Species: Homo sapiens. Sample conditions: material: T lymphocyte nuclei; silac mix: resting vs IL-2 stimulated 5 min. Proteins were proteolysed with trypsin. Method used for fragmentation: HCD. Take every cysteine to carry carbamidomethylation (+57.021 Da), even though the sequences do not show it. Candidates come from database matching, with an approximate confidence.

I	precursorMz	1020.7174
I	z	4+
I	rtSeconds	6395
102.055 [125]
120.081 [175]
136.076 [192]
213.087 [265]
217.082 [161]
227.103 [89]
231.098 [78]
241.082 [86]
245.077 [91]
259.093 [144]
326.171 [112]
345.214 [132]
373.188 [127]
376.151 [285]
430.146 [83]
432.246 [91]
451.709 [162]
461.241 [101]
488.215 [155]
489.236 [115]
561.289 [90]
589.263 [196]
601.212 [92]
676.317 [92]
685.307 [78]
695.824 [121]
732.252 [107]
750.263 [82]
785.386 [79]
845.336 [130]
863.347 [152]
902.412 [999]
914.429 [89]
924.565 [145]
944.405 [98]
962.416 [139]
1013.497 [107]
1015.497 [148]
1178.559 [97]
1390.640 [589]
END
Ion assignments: [(345.214, "y3 +PTK"), (432.246, "y4 +S"), (561.289, "y5 +E"), (676.317, "y6 +D"), (902.412, "y8 +PE"), (451.709, "y8(2+)"), (1015.497, "y9 +L"), (1178.559, "y10 +Y"), (1390.640, "y12 +PD"), (695.824, "y12(2+)"), (217.082, "b2 +SE"), (750.263, "b7"), (863.347, "b8 +L"), (962.416, "b9 +V"), (601.212, "b6-H2O"), (732.252, "b7-H2O"), (845.336, "b8-H2O"), (944.405, "b9-H2O"), (213.087, "int(PD)"), (227.103, "int(PE)"), (231.098, "int(TE)"), (241.082, "int(EE-H2O)"), (245.077, "int(ED)"), (259.093, "int(EE)"), (326.171, "int(PVE)"), (373.188, "int(PFQ)"), (376.151, "int(PDY)"), (488.215, "int(PFQD)"), (489.236, "int(LPDY)"), (589.263, "int(PFQDT)"), (102.055, "Imm-E"), (120.081, "Imm-F"), (136.076, "Imm-Y")]
First choice: SESGEEMLVPFQDTPVEVEQNTELPDYLPEDESPTK selected as M+1
Est. probability: 65%
Other possibilities: SESGEEMLVPFQDTPVEVEQN[Deamidated]TELPDYLPEDESPTK (10%); SESGEEMLVPFQDTPVEVEQ[Deamidated]NTELPDYLPEDESPTK (5%); SESGEEMLVPFQ[Deamidated]DTPVEVEQNTELPDYLPEDESPTK (5%)
Protein: Armadillo repeat-containing protein 1 (ARMC1, Q9NVT9); Position in protein: 214-249; Neutral mass: 4078.840 Da (M+1 peak)